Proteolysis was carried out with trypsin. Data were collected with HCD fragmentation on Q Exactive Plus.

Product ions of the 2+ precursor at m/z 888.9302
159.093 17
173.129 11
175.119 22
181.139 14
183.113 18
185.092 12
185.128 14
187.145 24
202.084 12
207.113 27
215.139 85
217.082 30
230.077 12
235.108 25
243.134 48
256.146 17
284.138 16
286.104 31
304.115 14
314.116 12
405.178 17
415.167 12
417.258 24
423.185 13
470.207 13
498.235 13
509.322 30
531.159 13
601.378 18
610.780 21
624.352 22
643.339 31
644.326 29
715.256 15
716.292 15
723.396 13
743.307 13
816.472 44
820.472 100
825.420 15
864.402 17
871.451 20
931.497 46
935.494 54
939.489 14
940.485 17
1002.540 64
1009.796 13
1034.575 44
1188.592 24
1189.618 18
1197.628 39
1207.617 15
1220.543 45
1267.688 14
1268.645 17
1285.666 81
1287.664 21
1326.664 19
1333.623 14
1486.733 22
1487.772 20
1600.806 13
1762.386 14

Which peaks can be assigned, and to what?
217.08 = b2, 286.10 = b3-H2O, 304.12 = b3, 509.32 = y5, 624.35 = y6, 820.47 = y8, 935.49 = y9, 1034.58 = y10, 1197.63 = y11, 1326.66 = y12

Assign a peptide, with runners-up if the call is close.
1) TDSFEYVDPVDGTVTK(+4.03) (99%)

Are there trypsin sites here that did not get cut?
Zero.

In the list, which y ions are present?
y5, y6, y8, y9, y10, y11 and y12.